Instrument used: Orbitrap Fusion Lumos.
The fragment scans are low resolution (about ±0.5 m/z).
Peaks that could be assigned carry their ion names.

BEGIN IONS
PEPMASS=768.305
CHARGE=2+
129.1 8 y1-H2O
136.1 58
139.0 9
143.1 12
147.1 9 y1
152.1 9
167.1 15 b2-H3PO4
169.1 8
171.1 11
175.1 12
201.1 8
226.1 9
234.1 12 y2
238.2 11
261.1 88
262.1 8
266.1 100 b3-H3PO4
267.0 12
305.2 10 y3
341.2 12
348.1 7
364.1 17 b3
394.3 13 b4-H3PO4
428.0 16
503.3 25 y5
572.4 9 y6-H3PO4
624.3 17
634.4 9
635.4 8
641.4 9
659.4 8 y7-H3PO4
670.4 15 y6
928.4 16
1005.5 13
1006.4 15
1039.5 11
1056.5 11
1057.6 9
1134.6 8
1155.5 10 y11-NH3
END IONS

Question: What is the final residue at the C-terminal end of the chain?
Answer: K, lysine.

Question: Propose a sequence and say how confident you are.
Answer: S(+79.97)PVQSAESS(+79.97)PTASK, high

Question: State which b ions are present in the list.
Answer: b3.

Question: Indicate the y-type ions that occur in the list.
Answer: y1, y2, y3, y5 and y6.